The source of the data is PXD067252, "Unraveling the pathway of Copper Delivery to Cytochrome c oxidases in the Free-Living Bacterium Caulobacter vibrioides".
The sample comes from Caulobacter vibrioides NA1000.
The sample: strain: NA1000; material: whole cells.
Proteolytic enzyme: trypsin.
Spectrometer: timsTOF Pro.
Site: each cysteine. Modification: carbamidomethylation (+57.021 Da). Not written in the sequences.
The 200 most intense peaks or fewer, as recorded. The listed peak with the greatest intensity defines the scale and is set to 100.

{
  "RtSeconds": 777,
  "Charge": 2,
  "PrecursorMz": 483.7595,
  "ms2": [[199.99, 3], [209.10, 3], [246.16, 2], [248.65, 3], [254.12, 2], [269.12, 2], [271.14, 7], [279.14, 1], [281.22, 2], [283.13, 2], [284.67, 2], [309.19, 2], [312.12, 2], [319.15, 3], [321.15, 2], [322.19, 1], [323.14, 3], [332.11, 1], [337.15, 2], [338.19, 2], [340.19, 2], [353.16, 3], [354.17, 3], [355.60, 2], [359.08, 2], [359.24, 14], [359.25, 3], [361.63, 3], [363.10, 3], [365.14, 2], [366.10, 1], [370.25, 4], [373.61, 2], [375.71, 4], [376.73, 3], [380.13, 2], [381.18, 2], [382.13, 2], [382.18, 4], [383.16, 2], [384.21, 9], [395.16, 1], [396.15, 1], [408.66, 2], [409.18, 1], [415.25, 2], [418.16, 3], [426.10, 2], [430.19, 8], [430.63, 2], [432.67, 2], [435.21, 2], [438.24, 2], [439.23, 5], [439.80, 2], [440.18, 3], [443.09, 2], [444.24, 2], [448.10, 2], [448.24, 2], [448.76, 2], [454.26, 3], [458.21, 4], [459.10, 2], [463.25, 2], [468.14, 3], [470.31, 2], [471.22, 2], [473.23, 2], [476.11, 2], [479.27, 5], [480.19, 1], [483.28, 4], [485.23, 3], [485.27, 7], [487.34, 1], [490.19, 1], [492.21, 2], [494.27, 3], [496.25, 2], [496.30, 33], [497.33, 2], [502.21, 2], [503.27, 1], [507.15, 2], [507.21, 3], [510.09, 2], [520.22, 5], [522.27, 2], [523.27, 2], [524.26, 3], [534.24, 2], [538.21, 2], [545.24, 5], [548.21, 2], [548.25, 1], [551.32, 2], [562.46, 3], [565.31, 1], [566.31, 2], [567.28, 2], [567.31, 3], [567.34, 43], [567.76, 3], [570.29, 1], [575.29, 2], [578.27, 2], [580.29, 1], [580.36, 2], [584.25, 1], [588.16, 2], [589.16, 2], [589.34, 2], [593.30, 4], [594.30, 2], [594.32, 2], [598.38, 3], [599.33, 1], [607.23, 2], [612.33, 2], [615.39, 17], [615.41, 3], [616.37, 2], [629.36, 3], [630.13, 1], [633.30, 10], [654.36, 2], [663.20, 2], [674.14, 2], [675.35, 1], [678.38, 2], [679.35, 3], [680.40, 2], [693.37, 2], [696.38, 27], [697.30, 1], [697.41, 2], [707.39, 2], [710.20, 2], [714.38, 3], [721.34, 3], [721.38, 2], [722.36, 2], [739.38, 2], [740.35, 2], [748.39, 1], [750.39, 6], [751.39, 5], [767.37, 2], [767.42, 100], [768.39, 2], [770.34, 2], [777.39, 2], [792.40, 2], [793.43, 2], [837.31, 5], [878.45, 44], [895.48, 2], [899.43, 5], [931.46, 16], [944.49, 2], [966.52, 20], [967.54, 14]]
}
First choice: AQAEAHLAR
Confidence in the match: high, 99%
Formula: C40H67N15O13
Calculated mass: 965.5043 Da
Error: +0.2 ppm
Matched intensity: 47%
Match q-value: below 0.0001
Protein match: Glutathione S-transferase (CCNA_03068, A0A0H3CAN7)
Position in protein: 124-132
Protein's organism: Caulobacter vibrioides
Residues whose order the peaks leave open: none
Peak identities:
- 209.10: int AH
- 246.16: y2+
- 248.65: y4++
- 254.12: b3-NH3+
- 271.14: b3+
- 322.19: int AHL
- 340.19: y6-NH3++
- 359.24: y3+
- 382.18: b4-H2O+
- 383.16: b4-NH3+
- 384.21: y7++
- 409.18: int AEAH
- 439.23: y8-H2O++
- 448.24: y8++
- 471.22: b5+
- 479.27: y4-NH3+
- 496.30: y4+
- 567.34: y5+
- 679.35: y6-NH3+
- 696.38: y6+
- 750.39: y7-NH3+
- 751.39: y7-NH3+ 13C
- 767.42: y7+
- 792.40: b8+
- 878.45: y8-NH3+
- 895.48: y8+